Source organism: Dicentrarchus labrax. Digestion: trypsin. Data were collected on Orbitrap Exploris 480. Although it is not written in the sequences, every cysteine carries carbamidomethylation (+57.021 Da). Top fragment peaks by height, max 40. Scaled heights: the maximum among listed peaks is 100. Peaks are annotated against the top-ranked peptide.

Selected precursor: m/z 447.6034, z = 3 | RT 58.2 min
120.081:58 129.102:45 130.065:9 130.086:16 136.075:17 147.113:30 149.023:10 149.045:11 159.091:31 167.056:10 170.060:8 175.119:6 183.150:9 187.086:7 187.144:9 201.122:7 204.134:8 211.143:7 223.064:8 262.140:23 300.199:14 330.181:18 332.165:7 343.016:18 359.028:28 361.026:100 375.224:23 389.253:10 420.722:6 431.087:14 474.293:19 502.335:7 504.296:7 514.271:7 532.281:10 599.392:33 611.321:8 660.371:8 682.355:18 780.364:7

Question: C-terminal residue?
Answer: That is lysine (K).

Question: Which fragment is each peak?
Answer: y1 +K = 147.113, y4 +GGK = 389.253, y5 +L = 502.335, y6 +P = 599.392, y6(2+) = 300.199, b3 +M(+15.99)AI = 332.165, b5 +SL = 532.281, y1-18 = 129.102, y1-17 = 130.086, b5-18 = 514.271, b6-18 = 611.321

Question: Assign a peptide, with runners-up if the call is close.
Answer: M(+15.99)AISLPLPLGGKK
Confidence in the match: 99%

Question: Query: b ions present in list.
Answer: b3 and b5.

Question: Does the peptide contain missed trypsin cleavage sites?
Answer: 1, on the C-terminal side of K12.

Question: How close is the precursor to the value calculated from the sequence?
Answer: Theory gives m/z 447.6039; the error is then -1.0 ppm.